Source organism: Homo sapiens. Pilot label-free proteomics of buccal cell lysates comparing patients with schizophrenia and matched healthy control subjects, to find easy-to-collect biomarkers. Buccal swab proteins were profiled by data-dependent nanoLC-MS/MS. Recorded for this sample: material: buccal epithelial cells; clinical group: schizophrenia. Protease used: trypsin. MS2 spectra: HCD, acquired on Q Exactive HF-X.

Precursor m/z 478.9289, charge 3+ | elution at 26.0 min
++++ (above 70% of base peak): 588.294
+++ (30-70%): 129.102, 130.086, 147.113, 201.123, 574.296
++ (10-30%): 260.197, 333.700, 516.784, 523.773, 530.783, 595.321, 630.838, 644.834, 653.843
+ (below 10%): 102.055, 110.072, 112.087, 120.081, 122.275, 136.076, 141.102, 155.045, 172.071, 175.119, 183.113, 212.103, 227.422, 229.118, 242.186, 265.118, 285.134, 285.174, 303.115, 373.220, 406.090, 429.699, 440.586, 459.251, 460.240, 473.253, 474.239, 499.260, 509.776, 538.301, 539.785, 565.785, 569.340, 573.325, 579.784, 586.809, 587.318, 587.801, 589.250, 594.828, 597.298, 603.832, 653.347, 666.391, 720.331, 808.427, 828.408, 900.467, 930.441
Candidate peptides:
#1 DINRVYREELK, 0.99
Elemental formula: C62H103N19O20 | Matched intensity: 56% | Protein's organism: Homo sapiens
Peaks accounted for:
ion	m/z
E immonium	102.055
R-NH3 immonium	112.087
y1-H2O+	129.102
y1-NH3+	130.086
Y immonium	136.076
y1+	147.113
a2+	201.123
b2+	229.118
y2-H2O+	242.186
y2+	260.197
y10+++	440.586
b7++	459.251
parent-NH3+++	473.253
b4+	499.260
b8++	523.773
y8-NH3++	538.301
b9-NH3++	579.784
b9++	588.294
y9-H2O++	594.828
y9-NH3++	595.321
y9++	603.832
b10++	644.834
b7-NH3+	900.467